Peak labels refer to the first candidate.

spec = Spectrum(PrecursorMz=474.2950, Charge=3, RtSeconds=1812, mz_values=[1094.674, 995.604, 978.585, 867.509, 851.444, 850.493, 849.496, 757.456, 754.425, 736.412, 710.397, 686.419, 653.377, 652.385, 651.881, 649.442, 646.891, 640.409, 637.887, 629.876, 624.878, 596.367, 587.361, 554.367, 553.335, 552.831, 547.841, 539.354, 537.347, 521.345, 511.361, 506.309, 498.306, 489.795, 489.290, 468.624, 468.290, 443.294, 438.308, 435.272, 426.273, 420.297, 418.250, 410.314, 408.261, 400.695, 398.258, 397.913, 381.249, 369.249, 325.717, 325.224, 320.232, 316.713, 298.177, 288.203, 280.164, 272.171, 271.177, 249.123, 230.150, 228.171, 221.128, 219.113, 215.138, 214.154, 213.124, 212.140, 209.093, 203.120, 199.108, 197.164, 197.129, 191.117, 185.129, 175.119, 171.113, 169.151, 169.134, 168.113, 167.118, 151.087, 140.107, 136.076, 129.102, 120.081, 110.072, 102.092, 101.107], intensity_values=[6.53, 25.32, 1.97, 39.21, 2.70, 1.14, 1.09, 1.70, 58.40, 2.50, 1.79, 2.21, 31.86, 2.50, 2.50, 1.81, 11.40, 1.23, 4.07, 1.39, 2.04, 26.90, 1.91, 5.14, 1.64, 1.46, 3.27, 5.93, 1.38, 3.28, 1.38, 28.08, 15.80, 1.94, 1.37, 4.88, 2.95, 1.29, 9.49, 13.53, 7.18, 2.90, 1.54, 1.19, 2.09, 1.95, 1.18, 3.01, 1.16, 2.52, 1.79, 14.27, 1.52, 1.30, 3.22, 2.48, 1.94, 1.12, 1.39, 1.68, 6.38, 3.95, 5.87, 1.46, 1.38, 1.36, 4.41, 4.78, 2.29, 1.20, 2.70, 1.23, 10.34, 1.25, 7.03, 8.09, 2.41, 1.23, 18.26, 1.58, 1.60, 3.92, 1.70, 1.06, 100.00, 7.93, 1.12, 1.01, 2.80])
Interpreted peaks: {"y6": 754.425, "y7": 867.509, "y5": 653.377, "y4": 506.309, "y10++": 596.367, "y8": 995.604, "int PV-CO": 169.134, "y8++": 498.306, "b6-H2O++": 325.224, "y3": 435.272, "y11++": 646.891, "int PV": 197.129, "int PVKI": 438.308, "y1": 175.119, "imm F": 120.081, "b4": 426.273, "y9": 1094.674, "b2": 230.150, "int PVKIT": 539.354, "int TF-CO": 221.128, "b5": 554.367, "precursor-NH3+++": 468.624, "b2-H2O": 212.140, "b2-NH3": 213.124, "y11-H2O++": 637.887, "int VK": 228.171, "y9++": 547.841, "int TPV": 298.177, "y10+++": 397.913, "precursor-H2O+++": 468.290, "a1": 101.107, "int TP": 199.108, "y6-H2O": 736.412, "y2": 288.203, "int TP-CO": 171.113, "b4-H2O": 408.261, "y8-NH3": 978.585, "y8-NH3++": 489.795, "int TPV-H2O": 280.164, "y10-H2O++": 587.361, "b6-H2O": 649.442, "b6-NH3++": 325.717, "int TF": 249.123, "y3-NH3": 418.250, "int FA": 219.113, "y2-NH3": 271.177, "int IT": 215.138, "int FA-CO": 191.117, "y7-H2O iso1": 850.493, "y7-H2O": 849.496}
Candidate: KTPVKITFAFLR (prob. 0.99)
PTMs: none
Precursor error: +2.1 ppm
Intensity explained: 71%
Bond coverage: 11 of 11
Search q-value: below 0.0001

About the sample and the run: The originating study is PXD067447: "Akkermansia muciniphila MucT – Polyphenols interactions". Sampled organism(s): Akkermansia muciniphila ATCC BAA-835. Sample conditions: strain: MucT (ATCC BAA-835); material: cells; medium: basal medium; treatment: vehicle control; time: 12 h. The peptides come from proteins digested with trypsin. Fragmentation: HCD; instrument: Orbitrap Exploris 480.